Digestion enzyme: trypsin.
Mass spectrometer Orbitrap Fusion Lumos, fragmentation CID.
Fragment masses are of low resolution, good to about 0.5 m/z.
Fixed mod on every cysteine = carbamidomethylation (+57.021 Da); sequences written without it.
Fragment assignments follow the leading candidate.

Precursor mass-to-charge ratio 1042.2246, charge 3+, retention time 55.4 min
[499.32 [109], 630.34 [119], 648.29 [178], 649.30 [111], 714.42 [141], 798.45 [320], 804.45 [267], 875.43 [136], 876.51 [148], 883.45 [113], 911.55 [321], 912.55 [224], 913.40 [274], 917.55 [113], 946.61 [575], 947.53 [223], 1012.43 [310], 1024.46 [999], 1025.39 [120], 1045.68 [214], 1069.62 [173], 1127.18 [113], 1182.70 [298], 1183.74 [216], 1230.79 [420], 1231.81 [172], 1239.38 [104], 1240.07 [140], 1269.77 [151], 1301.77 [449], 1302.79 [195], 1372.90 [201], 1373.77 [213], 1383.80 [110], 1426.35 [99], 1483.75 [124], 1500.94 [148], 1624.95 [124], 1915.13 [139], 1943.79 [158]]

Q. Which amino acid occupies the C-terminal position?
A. Lysine, K.

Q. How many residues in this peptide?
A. 33 residues in total.

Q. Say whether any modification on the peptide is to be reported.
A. None to report.

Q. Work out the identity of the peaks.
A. 946.61 [y9], 1301.77 [y13], 1230.79 [y12], 911.55 [b9], 798.45 [b8], 1012.43 [b10], 1182.70 [b12], 804.45 [y7], 947.53 [y9 isotope], 1183.74 [b12 isotope], 1045.68 [y10], 1373.77 [y14 isotope], 1372.90 [y14], 1302.79 [y13 isotope], 648.29 [y6], 1069.62 [b11], 1231.81 [y12 isotope], 1269.77 [b13], 1500.94 [y15], 876.51 [y28^3], 875.43 [y8], 1624.95 [b18], 630.34 [y6-H2O], 1383.80 [b15], 499.32 [b5], 1239.38 [b27^2]

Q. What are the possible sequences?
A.
  RAAAEEGIITGISGGGALQAAGQVAARPEFAGK (prob. 99%)

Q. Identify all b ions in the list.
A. b5, b8, b9, b10, b11, b12, b13, b15, b18 and b27.

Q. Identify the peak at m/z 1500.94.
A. m/z 1500.94 is y15: the last 15 residues (QAAGQVAARPEFAGK), charge 1+.

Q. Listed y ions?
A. y6, y7, y8, y9, y10, y12, y13, y14, y15 and y28.